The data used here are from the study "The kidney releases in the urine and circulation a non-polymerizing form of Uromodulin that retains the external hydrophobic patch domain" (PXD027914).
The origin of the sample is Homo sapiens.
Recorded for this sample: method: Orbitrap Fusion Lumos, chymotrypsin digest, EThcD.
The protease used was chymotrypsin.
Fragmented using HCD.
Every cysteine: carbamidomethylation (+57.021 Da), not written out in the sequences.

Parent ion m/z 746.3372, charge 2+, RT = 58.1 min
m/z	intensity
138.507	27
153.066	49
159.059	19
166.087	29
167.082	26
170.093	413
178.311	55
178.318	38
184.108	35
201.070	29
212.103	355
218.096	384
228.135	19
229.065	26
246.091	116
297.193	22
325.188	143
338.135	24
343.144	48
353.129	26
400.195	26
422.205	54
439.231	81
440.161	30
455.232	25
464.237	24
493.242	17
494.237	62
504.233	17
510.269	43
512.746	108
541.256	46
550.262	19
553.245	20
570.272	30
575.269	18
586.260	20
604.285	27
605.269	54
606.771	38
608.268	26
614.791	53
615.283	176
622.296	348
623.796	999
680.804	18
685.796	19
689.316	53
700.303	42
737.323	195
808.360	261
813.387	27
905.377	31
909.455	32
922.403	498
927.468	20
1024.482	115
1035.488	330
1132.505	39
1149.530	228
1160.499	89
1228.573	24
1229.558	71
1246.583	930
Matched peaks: y1 166.087, internal-PN-CO 184.108, internal-PN 212.103, a2 218.096, internal-NL 228.135, b2-NH3 229.065, b2 246.091, internal-PNL 325.188, y3 338.135, b3 343.144, internal-DQR 400.195, internal-PNLN 439.231, b4-NH3 440.161, y4 494.237, internal-PNLNA 510.269, b5-NH3 553.245, b5 570.272, y10^2 575.269, y5-NH3 605.269, y11-H2O^2 614.791, y11-NH3^2 615.283, y5 622.296, y11^2 623.796, y12-NH3^2 680.804, y12^2 689.316, y6 737.323, y7 808.360, y8-NH3 905.377, y8 922.403, y9 1035.488, y10-NH3 1132.505, y10 1149.530, y11-H2O 1228.573, y11-NH3 1229.558, y11 1246.583
Proposed peptide: NMPNLNADQRN(deam)GF
Confidence in the match: highly likely
Share of listed intensity explained: 80%
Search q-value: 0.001
Protein's organism: Staphylococcus aureus
Neutral mass: 1490.660 Da
Stretches of unproven order: N11-G12